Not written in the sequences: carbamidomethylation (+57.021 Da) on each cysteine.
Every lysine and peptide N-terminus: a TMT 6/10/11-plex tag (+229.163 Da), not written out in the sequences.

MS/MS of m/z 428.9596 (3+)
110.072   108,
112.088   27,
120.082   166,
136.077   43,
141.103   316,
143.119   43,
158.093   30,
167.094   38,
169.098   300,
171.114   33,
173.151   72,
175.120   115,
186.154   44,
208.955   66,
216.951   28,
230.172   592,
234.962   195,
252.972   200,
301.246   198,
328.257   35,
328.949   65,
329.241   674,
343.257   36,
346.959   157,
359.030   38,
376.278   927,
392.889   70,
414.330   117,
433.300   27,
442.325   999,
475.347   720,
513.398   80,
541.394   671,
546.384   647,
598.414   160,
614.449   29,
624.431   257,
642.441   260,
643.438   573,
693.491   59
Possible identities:
1. VIVTPAVK (confident)
Modifications: only the fixed ones
Chemical formula: C55[13C]8H111N11[15N]2O14
Explained intensity: 81%
Bonds covered: 7 of 7
Source protein: Large ribosomal subunit protein uL3 (rplC, Q0K619)
Neutral mass: 1283.857 Da
Order not shown by the fragments: none
Fragment matches: 141.103 int. PA-CO; 143.119 int. AV-CO; 169.098 int. PA; 171.114 int. AV; 230.172 whole tag; 301.246 a1; 329.241 b1; 376.278 y1; 414.330 a2; 442.325 b2; 475.347 y2; 513.398 a3; 541.394 b3; 546.384 y3; 614.449 a4; 624.431 b4-H2O; 642.441 b4; 643.438 y4

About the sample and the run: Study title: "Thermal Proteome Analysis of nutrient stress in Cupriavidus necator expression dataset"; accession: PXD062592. The biological source of the sample is Cupriavidus necator H16. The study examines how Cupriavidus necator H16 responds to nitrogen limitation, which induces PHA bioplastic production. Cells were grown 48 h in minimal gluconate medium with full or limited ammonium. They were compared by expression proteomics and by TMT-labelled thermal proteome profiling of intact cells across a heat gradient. Cells lysed in urea or heated over a 30–100 °C gradient then lysed; tryptic digestion, TMT-10plex labelling for thermal profiling; nano-LC C18, 300 min gradient; Q Exactive positive mode, top-12 DDA HCD; MaxQuant search. Experimental condition: strain: H16; material: cells. Proteolytic enzyme: trypsin. These spectra were measured on Q Exactive. Fragment m/z values are singly charged equivalents where a charge could be assigned, and as recorded otherwise.